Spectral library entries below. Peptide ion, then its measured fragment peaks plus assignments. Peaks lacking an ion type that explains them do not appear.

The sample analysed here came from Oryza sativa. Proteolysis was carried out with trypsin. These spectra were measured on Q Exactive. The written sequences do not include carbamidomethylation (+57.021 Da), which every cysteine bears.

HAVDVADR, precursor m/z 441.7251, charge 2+
110.07  100 imm. H
112.09  5 imm. R-NH3
158.09  3 y1-NH3
175.12  54 y1
181.11  23 a2
209.10  49 b2
290.16  4 b3-H2O
308.17  4 b3
460.25  18 y4
575.28  4 y5
674.35  16 y6
How sure: 99%

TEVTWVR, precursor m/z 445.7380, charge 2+
102.06  9 imm. E
158.09  4 y1-NH3
159.09  15 imm. W
175.12  27 y1
203.10  100 a2
231.10  70 b2
257.16  10 y2-NH3
274.19  9 y2
443.24  6 y3-NH3
460.27  19 y3
561.31  65 y4
660.38  97 y5
771.41  6 y6-H2O
789.42  14 y6
How sure: 99%

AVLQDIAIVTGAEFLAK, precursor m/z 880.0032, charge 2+
120.08  14 imm. F
143.12  22 a2
171.11  45 b2
200.14  73 y2-H2O
284.20  13 b3
300.16  17 int(DIA)
357.18  100 int(LQD)
478.30  14 y4
527.28  19 b5
640.37  16 b6
836.44  23 y8
935.53  26 y9
1048.60  18 y10
1347.76  16 y13
1475.79  14 y14
How sure: 99%